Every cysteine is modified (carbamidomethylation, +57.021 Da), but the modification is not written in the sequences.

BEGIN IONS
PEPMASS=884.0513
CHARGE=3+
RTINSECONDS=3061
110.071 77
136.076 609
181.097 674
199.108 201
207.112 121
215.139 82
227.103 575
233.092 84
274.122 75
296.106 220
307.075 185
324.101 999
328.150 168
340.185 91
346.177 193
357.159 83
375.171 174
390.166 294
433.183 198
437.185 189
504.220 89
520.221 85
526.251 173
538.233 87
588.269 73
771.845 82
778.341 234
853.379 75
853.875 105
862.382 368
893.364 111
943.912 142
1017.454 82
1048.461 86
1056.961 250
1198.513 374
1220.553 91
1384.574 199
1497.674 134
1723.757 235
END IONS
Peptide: YCLTPEYPELGEPAHN(deam)HHAHNY
Estimated probability: 0.99
Alternative assignments: none found
Monoisotopic mass: 2649.1343 Da
Error: -0.8 ppm
Precursor neutral mass: 2649.132 Da
Order not fixed by the main ion series: Y1-C2, P5-E6, P8-E9, G11-E12, P13-H15, H20-Y22
Fragment matches: immonium H 110.07, immonium Y 136.08, TP-18 internal 181.10, TP internal 199.11, LT internal 215.14, PE internal 227.10, CL internal 274.12, a2 296.11, b2 324.10, TPE internal 328.15, PEL internal 340.19, CLT-18 internal 357.16, CLT internal 375.17, PEY internal 390.17, y3 433.18, b3 437.19, y4 504.22, b4-18 520.22, PELGE internal 526.25, b4 538.23, y6 778.34, y15-18^2+ 853.38, y15-17^2+ 853.88, y15^2+ 862.38, y7 893.36, y16^2+ 943.91, y18^2+ 1056.96, y10 1198.51, y12 1384.57, y13 1497.67, y15 1723.76

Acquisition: This one is from Homo sapiens. Sample conditions: clinical group: histologically normal; time: adult; material: prostate; extract: SDS-PAGE gel protein fractionation; method: gel fractionation, LTQ Orbitrap Elite; fraction: 17. Fragmentation technique: HCD.